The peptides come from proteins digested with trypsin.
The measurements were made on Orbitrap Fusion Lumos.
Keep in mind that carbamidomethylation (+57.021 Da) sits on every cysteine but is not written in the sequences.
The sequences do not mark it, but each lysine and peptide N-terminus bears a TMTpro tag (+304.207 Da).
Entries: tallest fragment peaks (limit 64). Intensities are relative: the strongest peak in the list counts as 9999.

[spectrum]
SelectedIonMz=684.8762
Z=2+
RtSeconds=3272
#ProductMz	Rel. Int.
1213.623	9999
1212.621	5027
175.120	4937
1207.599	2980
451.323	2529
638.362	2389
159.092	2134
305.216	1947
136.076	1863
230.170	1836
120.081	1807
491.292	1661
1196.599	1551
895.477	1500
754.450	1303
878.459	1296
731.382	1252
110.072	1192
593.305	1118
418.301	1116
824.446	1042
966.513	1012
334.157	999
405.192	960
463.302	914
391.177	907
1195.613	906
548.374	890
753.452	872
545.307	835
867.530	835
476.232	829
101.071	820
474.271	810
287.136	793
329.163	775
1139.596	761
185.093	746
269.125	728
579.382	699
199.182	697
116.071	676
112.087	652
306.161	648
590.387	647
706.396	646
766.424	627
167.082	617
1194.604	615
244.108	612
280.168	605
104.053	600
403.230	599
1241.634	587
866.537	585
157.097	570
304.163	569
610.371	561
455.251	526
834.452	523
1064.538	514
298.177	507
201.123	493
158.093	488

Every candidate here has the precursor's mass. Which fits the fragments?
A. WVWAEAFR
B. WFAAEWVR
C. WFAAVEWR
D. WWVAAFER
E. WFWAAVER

E (WFWAAVER).

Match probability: 0.99
Explained peaks: 175.120 (y1), 638.362 (b2), 159.092 (immonium W), 305.216 (cleaved tag), 120.081 (immonium F), 491.292 (b1), 895.477 (b4), 878.459 (y7), 731.382 (y6), 824.446 (b3), 966.513 (b5), 405.192 (internal-FWA), 463.302 (a1), 1195.613 (b7 13C), 545.307 (y5), 476.232 (internal-FWAA), 474.271 (y4), 287.136 (y2-NH3), 329.163 (internal-WAA), 112.087 (immonium R-NH3), 1194.604 (b7), 403.230 (y3), 304.163 (y2), 610.371 (a2), 158.093 (y1-NH3)